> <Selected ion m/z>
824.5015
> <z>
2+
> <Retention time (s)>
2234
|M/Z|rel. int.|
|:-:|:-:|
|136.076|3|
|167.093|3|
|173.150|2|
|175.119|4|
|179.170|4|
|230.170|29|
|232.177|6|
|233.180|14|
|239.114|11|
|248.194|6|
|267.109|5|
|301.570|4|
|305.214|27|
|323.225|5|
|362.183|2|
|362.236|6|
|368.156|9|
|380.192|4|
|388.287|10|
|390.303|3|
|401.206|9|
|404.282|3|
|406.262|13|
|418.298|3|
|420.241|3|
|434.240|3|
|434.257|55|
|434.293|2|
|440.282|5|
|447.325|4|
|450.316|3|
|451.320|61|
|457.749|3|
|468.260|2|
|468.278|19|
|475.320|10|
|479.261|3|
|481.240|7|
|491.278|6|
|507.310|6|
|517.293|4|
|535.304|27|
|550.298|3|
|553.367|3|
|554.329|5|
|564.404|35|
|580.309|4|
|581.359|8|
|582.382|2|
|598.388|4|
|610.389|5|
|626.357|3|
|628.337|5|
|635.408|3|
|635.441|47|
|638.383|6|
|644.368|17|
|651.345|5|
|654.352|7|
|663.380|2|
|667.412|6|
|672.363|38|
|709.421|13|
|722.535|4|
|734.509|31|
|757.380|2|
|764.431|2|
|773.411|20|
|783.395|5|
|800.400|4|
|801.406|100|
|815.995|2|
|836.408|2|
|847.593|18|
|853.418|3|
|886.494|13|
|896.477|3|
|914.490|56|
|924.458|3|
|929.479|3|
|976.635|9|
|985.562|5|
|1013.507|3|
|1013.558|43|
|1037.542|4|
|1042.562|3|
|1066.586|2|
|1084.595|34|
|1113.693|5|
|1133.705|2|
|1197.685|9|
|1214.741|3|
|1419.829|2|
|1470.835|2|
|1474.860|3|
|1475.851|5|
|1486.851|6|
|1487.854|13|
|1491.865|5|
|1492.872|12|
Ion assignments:
| m/z | ion |
|---|---|
| 239.114 | TH internal |
| 267.109 | HE internal |
| 305.214 | whole tag |
| 362.183 | HEI-H2O internal |
| 368.156 | THE internal |
| 380.192 | HEI internal |
| 401.206 | b4^2 |
| 406.262 | a1 |
| 434.257 | b1 |
| 434.293 | y1-NH3 |
| 451.320 | y1 |
| 457.749 | b5^2 |
| 479.261 | HEIV internal |
| 481.240 | THEI internal |
| 507.310 | a2 |
| 517.293 | b2-H2O |
| 535.304 | b2 |
| 564.404 | y2 |
| 635.441 | y3 |
| 644.368 | a3 |
| 654.352 | b3-H2O |
| 672.363 | b3 |
| 734.509 | y4 |
| 773.411 | a4 |
| 783.395 | b4-H2O |
| 801.406 | b4 |
| 847.593 | y5 |
| 886.494 | a5 |
| 896.477 | b5-H2O |
| 914.490 | b5 |
| 976.635 | y6 |
| 985.562 | a6 |
| 1013.558 | b6 |
| 1066.586 | b7-H2O |
| 1084.595 | b7 |
| 1113.693 | y7 |
| 1197.685 | b8 |
| 1214.741 | y8 |
First choice: [TMTpro]-ETHEIVALK[TMTpro]
Match confidence: 0.50
Close rivals: [TMTpro]-ETHEIVAIK[TMTpro] (prob. 0.50)
The sequence fits with Ile and with Leu.
Observed mass: 1646.988 Da

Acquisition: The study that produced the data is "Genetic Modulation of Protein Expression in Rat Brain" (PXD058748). Source organism: Rattus norvegicus. The sample: material: whole brain. enzyme=trypsin. Peptides were fragmented with HCD and the spectra were recorded on Orbitrap Fusion.